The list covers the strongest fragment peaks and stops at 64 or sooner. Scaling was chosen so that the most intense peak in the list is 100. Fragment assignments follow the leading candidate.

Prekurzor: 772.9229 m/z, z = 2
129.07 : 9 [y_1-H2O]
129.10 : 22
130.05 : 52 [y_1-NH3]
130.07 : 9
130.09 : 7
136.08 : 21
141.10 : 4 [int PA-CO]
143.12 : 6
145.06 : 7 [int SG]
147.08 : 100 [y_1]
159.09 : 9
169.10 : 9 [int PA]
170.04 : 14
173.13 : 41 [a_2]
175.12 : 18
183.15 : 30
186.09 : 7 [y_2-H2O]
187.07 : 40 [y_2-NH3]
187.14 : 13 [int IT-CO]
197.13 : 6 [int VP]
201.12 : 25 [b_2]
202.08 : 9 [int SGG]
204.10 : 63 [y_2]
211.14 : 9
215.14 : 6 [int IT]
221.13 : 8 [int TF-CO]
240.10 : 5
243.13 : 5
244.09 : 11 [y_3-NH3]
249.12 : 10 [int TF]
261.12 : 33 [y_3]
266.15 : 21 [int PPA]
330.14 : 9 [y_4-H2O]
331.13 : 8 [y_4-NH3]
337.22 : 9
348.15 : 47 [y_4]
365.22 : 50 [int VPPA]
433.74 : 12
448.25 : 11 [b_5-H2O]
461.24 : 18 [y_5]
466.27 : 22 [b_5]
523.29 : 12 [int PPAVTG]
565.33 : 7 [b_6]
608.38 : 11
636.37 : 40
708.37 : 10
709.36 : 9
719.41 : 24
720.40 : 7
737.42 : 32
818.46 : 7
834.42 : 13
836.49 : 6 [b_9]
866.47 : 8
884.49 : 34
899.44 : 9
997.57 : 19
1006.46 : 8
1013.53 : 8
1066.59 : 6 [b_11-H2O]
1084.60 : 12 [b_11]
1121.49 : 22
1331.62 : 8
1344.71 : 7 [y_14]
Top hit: TVPPAVTGITFLSGGQ
Confidence: high
Alternatives: none found
Modifications: none | Elemental formula: C70H113N17O22 | Share of listed intensity explained: 61% | Backbone bonds with an ion: 9 of 15 | Source protein: Fructose-bisphosphate aldolase A (ALDOA, P04075) | Position in protein: 260-275 | Protein's organism: Homo sapiens | Precursor neutral mass: 1543.831 Da | Peptide ends: one end was not made by the enzyme

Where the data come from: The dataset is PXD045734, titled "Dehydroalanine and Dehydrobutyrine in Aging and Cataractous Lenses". Sample species: Homo sapiens. The protease used was trypsin. The fragmentation method was HCD, and the measurements were made on Q Exactive.